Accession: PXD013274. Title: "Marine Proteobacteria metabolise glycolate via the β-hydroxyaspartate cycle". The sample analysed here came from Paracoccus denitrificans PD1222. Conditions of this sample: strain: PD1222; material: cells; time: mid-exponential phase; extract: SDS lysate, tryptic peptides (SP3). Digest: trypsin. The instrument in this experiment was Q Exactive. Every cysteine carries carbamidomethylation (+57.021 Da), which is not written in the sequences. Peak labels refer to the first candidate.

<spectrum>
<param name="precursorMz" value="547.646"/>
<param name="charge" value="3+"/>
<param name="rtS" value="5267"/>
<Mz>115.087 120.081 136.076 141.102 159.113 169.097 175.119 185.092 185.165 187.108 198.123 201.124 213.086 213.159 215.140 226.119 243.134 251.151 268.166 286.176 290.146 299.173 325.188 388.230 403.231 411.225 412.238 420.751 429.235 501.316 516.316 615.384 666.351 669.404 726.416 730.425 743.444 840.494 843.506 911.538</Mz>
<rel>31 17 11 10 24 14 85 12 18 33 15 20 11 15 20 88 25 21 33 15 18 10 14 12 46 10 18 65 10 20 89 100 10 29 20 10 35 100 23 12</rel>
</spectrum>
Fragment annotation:
  159.113 a2+
  169.097 b2-H2O+
  175.119 y1+
  185.165 internal-VL-CO
  187.108 b2+
  198.123 internal-PQ-CO
  213.159 internal-VL
  215.140 internal-LE-CO
  226.119 internal-PQ
  243.134 internal-LE
  268.166 b3-H2O+
  286.176 b3+
  290.146 y2+
  325.188 internal-PQV
  403.231 y3+
  412.238 y7-NH3++
  420.751 y7++
  429.235 internal-SVLE
  516.316 y4+
  615.384 y5+
  726.416 y6-NH3+
  743.444 y6+
  840.494 y7+
  911.538 y8+
Putative IDs:
#1 VSVLETTAPQVLLDR	firm
Modified residues: none; Chemical formula: C72H125N19O24; Cleavages seen: 10 of 14; Protein match: inorganic diphosphatase (Pden_3659, A1B882); Taxon: Paracoccus denitrificans; Measured neutral mass: 1639.916 Da; Residues whose order the peaks leave open: V1-S2, L4-T7